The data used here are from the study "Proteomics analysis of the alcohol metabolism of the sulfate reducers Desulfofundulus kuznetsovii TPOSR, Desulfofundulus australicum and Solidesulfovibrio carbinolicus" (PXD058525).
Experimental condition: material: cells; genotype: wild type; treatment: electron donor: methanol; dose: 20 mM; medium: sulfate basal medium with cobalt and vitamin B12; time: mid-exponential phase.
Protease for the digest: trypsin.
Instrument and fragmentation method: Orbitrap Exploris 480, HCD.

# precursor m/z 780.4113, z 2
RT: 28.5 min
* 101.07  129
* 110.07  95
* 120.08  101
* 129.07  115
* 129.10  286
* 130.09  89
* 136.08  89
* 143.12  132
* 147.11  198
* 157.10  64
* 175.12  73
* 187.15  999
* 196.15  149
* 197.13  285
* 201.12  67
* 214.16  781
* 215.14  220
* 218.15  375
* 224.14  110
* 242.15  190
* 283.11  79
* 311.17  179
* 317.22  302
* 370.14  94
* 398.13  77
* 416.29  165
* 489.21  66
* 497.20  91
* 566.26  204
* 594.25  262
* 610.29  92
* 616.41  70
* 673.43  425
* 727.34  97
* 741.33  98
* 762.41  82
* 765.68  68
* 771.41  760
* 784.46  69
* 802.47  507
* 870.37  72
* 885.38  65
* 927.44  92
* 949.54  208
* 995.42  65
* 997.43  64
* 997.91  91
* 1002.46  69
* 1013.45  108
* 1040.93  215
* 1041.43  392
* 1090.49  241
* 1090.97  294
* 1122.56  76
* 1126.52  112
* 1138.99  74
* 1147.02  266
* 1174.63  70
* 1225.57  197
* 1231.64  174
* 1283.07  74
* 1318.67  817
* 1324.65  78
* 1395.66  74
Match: (-17.03)-QISGNAGFEGSIVVAK
Conf.: 0.99
Modifications: cyclisation to pyroglutamate on the N-terminus
Molecular formula: C69H110N18O23
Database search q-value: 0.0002
From protein: Chaperonin GroEL (groL, A0A4V0YRB5)
Residues: 453-468
Fragment ions:
147.11  y1
218.15  y2
317.22  y3
416.29  y4
616.41  y6
673.43  y7
802.47  y8
949.54  y9
129.10  y1-H2O
130.09  y1-NH3
201.12  y2-NH3
784.46  y8-H2O
1231.64  y13-NH3
1318.67  y14-NH3
594.25  b7-NH3
741.33  b8-NH3
870.37  b9-NH3
1013.45  b11-H2O
1126.52  b12-H2O
1324.65  b14-H2O
197.13  a2
771.41  prec-H2O^2
129.07  AG internal
101.07  immonium Q
120.08  immonium F